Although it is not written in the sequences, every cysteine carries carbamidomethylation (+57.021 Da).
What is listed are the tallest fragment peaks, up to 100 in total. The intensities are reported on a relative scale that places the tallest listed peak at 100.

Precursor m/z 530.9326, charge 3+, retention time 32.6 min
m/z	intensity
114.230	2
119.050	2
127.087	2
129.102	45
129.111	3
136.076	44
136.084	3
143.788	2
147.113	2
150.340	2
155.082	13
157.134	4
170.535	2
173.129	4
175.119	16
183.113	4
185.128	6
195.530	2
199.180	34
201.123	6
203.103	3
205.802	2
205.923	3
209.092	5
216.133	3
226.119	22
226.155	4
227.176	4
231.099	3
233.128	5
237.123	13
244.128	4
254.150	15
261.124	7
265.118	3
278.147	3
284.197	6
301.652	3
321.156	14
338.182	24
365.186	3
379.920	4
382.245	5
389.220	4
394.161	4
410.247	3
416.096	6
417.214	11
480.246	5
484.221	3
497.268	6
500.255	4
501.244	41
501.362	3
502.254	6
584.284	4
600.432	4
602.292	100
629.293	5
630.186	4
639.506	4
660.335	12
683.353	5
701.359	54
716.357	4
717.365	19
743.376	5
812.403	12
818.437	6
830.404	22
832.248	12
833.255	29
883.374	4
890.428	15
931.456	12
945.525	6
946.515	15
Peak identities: 175.12 is y1 +R, 338.18 is y2 +Y, 501.24 is y3 +Y, 602.29 is y4 +T, 301.65 is y4^2+, 701.36 is y5 +V, 830.40 is y6 +Q[+0.9840], 931.46 is y7 +T, 244.13 is b2 +DK, 497.27 is b5 +PGV, 660.34 is b6 +Y, 890.43 is b8 +TQ[+0.9840], 321.16 is y2-NH3, 484.22 is y3-NH3, 584.28 is y4-H2O, 683.35 is y5-H2O, 812.40 is y6-H2O, 226.12 is b2-H2O, 480.25 is b5-NH3, 743.38 is b7-H2O, 216.13 is a2, 127.09 is int PG-CO, 155.08 is int PG, 173.13 is int VT-CO, 183.11 is int VT-H2O, 201.12 is int VT, 203.10 is int TQ[+0.9840]-CO, 226.16 is int KP, 231.10 is int TQ[+0.9840], 237.12 is int YT-CO, 254.15 is int PGV, 265.12 is int YT, 382.25 is int KPGV, 394.16 is int YTQ[+0.9840], 417.21 is int PGVY, 136.08 is Imm-Y
Peptide: DKPGVYTQ[+0.9840]VTYYR
Posterior probability: 98%
Could also be: none
Modified residues: deamidation on Q8
Intensity explained: 64%
Cleavages seen: 9 of 12
Protein's organism: Homo sapiens
Neutral mass: 1589.776 Da
Stretches of unproven order: D1-K2, P3-V5

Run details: Sample source (organism): Homo sapiens. Digestion of the proteins employed trypsin. Precursors were fragmented using HCD.